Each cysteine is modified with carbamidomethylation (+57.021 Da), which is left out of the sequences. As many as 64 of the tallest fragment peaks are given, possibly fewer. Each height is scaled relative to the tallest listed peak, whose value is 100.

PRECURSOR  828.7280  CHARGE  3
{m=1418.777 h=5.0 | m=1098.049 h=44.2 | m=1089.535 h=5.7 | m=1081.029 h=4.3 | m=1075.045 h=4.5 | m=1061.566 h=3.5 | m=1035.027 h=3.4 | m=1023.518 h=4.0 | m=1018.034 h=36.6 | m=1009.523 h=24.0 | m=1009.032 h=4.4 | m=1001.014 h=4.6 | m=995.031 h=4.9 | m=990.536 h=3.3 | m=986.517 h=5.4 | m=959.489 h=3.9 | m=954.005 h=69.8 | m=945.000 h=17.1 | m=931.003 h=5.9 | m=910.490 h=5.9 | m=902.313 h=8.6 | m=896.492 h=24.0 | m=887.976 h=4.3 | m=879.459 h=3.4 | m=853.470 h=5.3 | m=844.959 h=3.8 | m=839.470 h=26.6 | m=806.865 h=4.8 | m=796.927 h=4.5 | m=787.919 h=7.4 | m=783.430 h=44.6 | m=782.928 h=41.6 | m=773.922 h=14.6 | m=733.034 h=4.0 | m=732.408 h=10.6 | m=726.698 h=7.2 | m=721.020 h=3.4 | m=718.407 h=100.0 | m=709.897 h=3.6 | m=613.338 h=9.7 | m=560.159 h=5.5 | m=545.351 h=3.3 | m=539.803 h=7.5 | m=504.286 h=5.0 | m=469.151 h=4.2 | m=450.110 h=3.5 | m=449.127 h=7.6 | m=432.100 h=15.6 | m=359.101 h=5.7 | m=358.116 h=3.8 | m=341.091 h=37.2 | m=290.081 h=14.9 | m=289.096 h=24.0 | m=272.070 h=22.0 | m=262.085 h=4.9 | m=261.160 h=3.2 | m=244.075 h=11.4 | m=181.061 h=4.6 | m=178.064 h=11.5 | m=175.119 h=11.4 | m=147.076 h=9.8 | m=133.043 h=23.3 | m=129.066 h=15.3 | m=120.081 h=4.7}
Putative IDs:
- ECCQS[Formyl]NLEPLFAGYIETLRR, 0.90
Formula: C106H166N30O35S2
Precursor error: +1.9 ppm
Backbone bonds with an ion: 12 of 19
Source protein: Keratin, type II cuticular Hb3 (KRT83, P78385)
Organism: Homo sapiens
Observed mass: 2483.162 Da
Residues whose order the peaks leave open: E1-C2, P9-L10, G13-E16, T17-R19
Peak labels:
{m=1418.777 h=5.0 = y12-NH3 | m=1098.049 h=44.2 = y18++ | m=1089.535 h=5.7 = y18-NH3++ | m=1081.029 h=4.3 = none | m=1075.045 h=4.5 = none | m=1061.566 h=3.5 = y9-NH3 | m=1035.027 h=3.4 = none | m=1023.518 h=4.0 = none | m=1018.034 h=36.6 = y17++ | m=1009.523 h=24.0 = y17-NH3++ | m=1009.032 h=4.4 = y17-H2O++ | m=1001.014 h=4.6 = none | m=995.031 h=4.9 = none | m=990.536 h=3.3 = y8-NH3 | m=986.517 h=5.4 = none | m=959.489 h=3.9 = none | m=954.005 h=69.8 = y16++ | m=945.000 h=17.1 = y16-H2O++ | m=931.003 h=5.9 = none | m=910.490 h=5.9 = none | m=902.313 h=8.6 = b7-H2O | m=896.492 h=24.0 = y15++ | m=887.976 h=4.3 = y15-NH3++ | m=879.459 h=3.4 = none | m=853.470 h=5.3 = none | m=844.959 h=3.8 = none | m=839.470 h=26.6 = y14++ | m=806.865 h=4.8 = none | m=796.927 h=4.5 = none | m=787.919 h=7.4 = none | m=783.430 h=44.6 = y13++ isotope | m=782.928 h=41.6 = y13++ | m=773.922 h=14.6 = y13-H2O++ | m=733.034 h=4.0 = none | m=732.408 h=10.6 = none | m=726.698 h=7.2 = none | m=721.020 h=3.4 = none | m=718.407 h=100.0 = y12++ | m=709.897 h=3.6 = y12-NH3++ | m=613.338 h=9.7 = y10++ | m=560.159 h=5.5 = b4-H2O | m=545.351 h=3.3 = y4 | m=539.803 h=7.5 = y9++ | m=504.286 h=5.0 = y8++ | m=469.151 h=4.2 = none | m=450.110 h=3.5 = b3 | m=449.127 h=7.6 = CCQ internal | m=432.100 h=15.6 = b3-H2O | m=359.101 h=5.7 = none | m=358.116 h=3.8 = none | m=341.091 h=37.2 = none | m=290.081 h=14.9 = b2 | m=289.096 h=24.0 = CQ internal | m=272.070 h=22.0 = b2-H2O | m=262.085 h=4.9 = a2 | m=261.160 h=3.2 = LF internal | m=244.075 h=11.4 = none | m=181.061 h=4.6 = none | m=178.064 h=11.5 = none | m=175.119 h=11.4 = y1 | m=147.076 h=9.8 = none | m=133.043 h=23.3 = Imm-C(cam) | m=129.066 h=15.3 = AG internal | m=120.081 h=4.7 = Imm-F}

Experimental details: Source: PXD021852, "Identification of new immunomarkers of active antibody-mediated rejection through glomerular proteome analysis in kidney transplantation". Organism of origin: Homo sapiens. Sample conditions: material: laser-microdissected glomeruli from FFPE kidney allograft biopsy. Proteins were cut into peptides with trypsin. Spectrometer: Orbitrap Fusion Lumos.